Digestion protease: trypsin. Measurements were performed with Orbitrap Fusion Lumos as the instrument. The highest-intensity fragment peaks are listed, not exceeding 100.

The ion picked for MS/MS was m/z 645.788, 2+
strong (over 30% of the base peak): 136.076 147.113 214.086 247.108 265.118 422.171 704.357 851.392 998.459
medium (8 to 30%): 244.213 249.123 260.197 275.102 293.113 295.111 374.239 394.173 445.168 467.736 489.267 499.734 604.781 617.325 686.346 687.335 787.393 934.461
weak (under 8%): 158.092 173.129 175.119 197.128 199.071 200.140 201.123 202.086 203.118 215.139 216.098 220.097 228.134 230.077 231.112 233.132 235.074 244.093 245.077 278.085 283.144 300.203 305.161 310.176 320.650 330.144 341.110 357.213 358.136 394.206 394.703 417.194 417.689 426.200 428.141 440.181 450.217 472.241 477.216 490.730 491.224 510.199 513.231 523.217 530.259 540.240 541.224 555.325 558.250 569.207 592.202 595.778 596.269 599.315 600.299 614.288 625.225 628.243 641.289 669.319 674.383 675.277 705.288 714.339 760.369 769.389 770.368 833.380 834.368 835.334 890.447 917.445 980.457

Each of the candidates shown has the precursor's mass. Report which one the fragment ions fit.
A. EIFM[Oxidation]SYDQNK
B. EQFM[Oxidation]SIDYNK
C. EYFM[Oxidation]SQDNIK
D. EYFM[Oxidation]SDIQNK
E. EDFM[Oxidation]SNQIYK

C = EYFM[Oxidation]SQDNIK. The number of matched b and y ions is 1 for A, 1 for B, 12 for C, 9 for D and 4 for E.

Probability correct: 99%
Annotated peaks: imm Y at 136.08; y1 at 147.11; int(NI-CO) at 200.14; int(SQ) at 216.10; int(NI) at 228.13; int(DN) at 230.08; int(M[Oxidation]S) at 235.07; int(QD) at 244.09; y2 at 260.20; a2 at 265.12; b2-H2O at 275.10; b2 at 293.11; int(FM[Oxidation]) at 295.11; y3-NH3 at 357.21; int(QDN) at 358.14; y3 at 374.24; y7-H2O++ at 417.19; y7-NH3++ at 417.69; b3-H2O at 422.17; y7++ at 426.20; b3 at 440.18; int(SQDN) at 445.17; y8-CH4SO++ at 467.74; y4-NH3 at 472.24; y4 at 489.27; y8-H2O++ at 490.73; y8-NH3++ at 491.22; y8++ at 499.73; int(FM[Oxidation]SQ) at 510.20; b4-CH4SO at 523.22; b4-H2O at 569.21; y5-H2O at 599.32; y5-NH3 at 600.30; y5 at 617.33; y6-H2O at 686.35; y6-NH3 at 687.34; y6 at 704.36; y7-CH4SO at 787.39; y7-H2O at 833.38; y7-NH3 at 834.37; y7 at 851.39; y8-CH4SO at 934.46; y8-H2O at 980.46; y8 at 998.46